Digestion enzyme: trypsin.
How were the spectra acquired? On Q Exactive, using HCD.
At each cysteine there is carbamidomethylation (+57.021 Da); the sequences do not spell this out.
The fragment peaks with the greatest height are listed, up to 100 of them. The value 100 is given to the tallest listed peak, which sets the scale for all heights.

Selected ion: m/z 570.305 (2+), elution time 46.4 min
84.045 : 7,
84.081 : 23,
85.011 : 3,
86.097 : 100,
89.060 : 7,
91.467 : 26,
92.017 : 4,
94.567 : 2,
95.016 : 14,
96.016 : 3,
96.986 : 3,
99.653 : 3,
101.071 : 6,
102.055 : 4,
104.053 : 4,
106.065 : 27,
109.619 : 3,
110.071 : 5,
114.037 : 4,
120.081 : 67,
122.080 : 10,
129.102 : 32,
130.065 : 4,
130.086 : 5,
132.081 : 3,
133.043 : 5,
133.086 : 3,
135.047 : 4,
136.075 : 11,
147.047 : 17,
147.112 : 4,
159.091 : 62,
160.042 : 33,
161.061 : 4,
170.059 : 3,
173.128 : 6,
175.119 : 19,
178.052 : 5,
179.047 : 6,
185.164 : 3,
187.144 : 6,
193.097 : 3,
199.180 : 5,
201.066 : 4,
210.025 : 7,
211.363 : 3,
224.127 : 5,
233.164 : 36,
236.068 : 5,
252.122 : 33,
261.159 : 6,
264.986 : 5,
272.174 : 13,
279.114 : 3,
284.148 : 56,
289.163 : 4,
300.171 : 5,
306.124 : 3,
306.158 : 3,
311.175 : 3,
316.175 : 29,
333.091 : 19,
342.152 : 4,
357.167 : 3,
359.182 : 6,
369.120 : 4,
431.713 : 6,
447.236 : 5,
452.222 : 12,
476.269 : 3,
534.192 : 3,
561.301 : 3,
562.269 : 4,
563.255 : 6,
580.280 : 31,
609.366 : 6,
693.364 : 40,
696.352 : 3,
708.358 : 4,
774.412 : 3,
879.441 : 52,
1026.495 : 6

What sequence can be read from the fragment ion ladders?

Neutral precursor mass: 1138.595 Da, from m/z 570.305 at charge 2+.

y series from the C-terminal end, starting value H2O + H+ (19.018):
y1 175.119: +156.101 = R
y2 289.163: +114.044 = N
y3 452.222: +163.059 = Y
y4 580.280: +128.058 = Q
y5 693.364: +113.084 = L/I
y6 879.441: +186.077 = W
From the last y ion to the whole peptide (MH+): 260.16 = a gap, perhaps F + L/I

The b series goes from the N-terminus, and its starting value is a proton (1.007):
b2 261.159: +260.152 = a gap, perhaps F + L/I
b3 447.236: +186.077 = W

So far the sequence reads (260.152 Da)WLQYNR, with masses in place of the unread parts. Any L could be I.

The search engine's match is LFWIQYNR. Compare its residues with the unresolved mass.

260.152 Da is LF, whose residues add up to 260.152.
Its calculated mass is 1138.592 Da, and the precursor gives 1138.595.

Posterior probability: 99%
Assignments: 84.045: imm. Q-17, 86.097: imm. L/I, 101.071: imm. Q, 120.081: imm. F, 136.075: imm. Y, 159.091: imm. W, 175.119: y(1), 233.164: a(2), 261.159: b(2), 272.174: int. WI-28, 289.163: y(2), 300.171: int. WI, 431.713: y(6)-17^2, 447.236: b(3), 452.222: y(3), 561.301: p-18^2, 562.269: y(4)-18, 563.255: y(4)-17, 580.280: y(4), 693.364: y(5), 879.441: y(6)